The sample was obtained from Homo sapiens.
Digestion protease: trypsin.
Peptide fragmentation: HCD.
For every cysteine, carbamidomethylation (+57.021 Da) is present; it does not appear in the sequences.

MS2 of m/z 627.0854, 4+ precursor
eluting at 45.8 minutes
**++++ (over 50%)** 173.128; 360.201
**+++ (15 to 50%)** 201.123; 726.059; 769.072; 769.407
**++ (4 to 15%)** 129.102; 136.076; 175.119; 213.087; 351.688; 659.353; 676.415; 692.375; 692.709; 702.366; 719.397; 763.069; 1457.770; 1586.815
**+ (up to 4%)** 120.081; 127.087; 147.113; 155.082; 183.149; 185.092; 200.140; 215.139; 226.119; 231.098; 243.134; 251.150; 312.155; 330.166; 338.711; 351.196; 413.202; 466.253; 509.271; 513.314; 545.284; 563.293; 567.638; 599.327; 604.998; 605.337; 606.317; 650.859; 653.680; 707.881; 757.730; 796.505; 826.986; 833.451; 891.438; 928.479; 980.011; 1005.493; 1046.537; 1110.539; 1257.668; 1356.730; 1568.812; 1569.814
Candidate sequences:
1. SLETVYLERNPLQKDPQYRR	good
Mods: none
Chemical formula: C110H177N33O34
Monoisotopic mass: 2504.3136 Da
Matched intensity: 76%
Order taken from the database: S1-L2, L7-R9, P11-D15, P16-R19
Identified fragments:
136.076 imm(Y)
173.128 a(2)
175.119 y(1)
185.092 internal DP-CO
201.123 b(2)
213.087 internal DP
215.139 internal LE-CO
226.119 internal PQ
231.098 internal ET
243.134 internal LE
312.155 b(3)-H2O
330.166 b(3)
351.688 y(5)-NH3^2
360.201 y(5)^2
413.202 b(4)-H2O
545.284 internal PQYR
604.998 y(14)^3
605.337 y(14)^3 13C
650.859 y(10)^2
659.353 y(15)^3
692.375 y(16)^3
692.709 y(16)^3 13C
702.366 y(5)-NH3
707.881 y(11)^2
719.397 y(5)
726.059 y(17)^3
769.072 y(18)^3
769.407 y(18)^3 13C
980.011 y(15)-NH3^2